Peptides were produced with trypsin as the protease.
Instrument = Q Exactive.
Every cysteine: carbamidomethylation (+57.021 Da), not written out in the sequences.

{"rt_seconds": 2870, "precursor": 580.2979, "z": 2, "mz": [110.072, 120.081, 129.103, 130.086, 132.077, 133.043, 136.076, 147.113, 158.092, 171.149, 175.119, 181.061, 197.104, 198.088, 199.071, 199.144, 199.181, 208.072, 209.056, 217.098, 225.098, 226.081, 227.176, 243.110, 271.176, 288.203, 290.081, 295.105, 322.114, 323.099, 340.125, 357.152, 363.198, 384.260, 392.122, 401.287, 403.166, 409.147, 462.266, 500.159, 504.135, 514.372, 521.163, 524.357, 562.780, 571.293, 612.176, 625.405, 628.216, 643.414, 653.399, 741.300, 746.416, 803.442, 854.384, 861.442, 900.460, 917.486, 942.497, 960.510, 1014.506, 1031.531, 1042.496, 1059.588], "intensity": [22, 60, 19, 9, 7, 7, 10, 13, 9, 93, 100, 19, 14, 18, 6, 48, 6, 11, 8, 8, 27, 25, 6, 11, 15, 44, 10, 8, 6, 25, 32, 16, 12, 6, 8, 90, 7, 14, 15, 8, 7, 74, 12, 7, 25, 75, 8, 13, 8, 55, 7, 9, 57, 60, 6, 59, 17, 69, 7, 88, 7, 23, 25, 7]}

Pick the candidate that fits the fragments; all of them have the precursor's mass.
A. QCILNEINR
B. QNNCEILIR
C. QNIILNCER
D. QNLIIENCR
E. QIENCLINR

It's B: QNNCEILIR. Number of matched b and y ions: 2 for A, 10 for B, 4 for C, 4 for D and 2 for E.

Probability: 99%
Ions assigned: 175.12 [y1+], 401.29 [y3+], 571.29 [precursor-H2O++], 514.37 [y4+], 917.49 [y7+], 803.44 [y6+], 643.41 [y5+], 288.20 [y2+], 340.13 [b3-NH3+], 225.10 [b2-H2O+], 226.08 [b2-NH3+], 1031.53 [y8+], 900.46 [y7-NH3+], 357.15 [b3+], 271.18 [y2-NH3+], 625.41 [y5-H2O+], 243.11 [b2+], 290.08 [internal CE], 741.30 [b6-H2O+], 158.09 [y1-NH3+], 500.16 [b4-NH3+], 628.22 [b5-H2O+], 403.17 [internal CEI], 133.04 [immonium C(cam)], 1014.51 [y8-NH3+], 384.26 [y3-NH3+], 854.38 [b7-H2O+], 227.18 [internal IL], 199.18 [internal IL-CO]